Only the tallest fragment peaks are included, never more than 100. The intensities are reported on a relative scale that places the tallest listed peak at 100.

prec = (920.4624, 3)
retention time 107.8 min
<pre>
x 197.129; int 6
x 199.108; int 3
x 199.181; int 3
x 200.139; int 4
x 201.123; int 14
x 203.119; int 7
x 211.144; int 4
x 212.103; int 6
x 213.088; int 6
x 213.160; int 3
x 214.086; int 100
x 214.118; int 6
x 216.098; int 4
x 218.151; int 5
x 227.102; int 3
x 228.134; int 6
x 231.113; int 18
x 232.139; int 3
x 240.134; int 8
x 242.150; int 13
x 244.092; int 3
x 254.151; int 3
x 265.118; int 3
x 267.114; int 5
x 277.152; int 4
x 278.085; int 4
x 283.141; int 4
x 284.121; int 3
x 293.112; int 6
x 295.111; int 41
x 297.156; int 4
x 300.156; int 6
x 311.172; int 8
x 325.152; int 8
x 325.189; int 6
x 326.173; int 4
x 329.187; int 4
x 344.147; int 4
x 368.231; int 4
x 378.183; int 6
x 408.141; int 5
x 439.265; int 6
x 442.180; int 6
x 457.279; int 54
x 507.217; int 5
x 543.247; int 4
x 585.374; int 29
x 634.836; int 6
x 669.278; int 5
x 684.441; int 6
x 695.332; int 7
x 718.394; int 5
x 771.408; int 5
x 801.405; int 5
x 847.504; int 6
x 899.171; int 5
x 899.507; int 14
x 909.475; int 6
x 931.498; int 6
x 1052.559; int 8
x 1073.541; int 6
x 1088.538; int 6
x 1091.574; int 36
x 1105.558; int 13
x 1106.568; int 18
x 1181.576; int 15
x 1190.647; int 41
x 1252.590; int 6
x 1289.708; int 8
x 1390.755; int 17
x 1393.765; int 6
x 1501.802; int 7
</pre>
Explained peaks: 218.151: y2 +AK, 457.279: y5 +PAA, 585.374: y6 +K, 684.441: y7 +V, 847.504: y8 +Y, 1091.574: y10 +DE, 1190.647: y11 +V, 1289.708: y12 +V, 1390.755: y13 +T, 909.475: y17^2, 295.111: b2 +FM[+15.9949], 442.180: b3 +F, 200.139: y2-H2O, 201.123: y2-NH3, 1501.802: y14-NH3, 231.113: b2-CH4SO, 378.183: b3-CH4SO, 267.114: a2, 214.118: int AAA, 240.134: int PAA, 300.156: int LGE, 311.172: int PAAA, 344.147: int VDE, 368.231: int KPAA, 408.141: int DEY
Potential peptides: {"FM[+15.9949]FTNGDLGELQTVVDEYVKPAAAK": 0.99}
Calculated mass: 2758.3524 Da
Intensity explained: 48%
Bonds covered: 12 of 24
Organism: Phaeocystis antarctica
Precursor neutral mass: 2758.365 Da
Stretches of unproven order: F1-M2, T4-L8, G9-Q12, D16-E17, P21-A23, A24-K25

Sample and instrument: Derived from Phaeocystis antarctica. Proteins were subjected to digestion with trypsin. These spectra were measured on Q Exactive.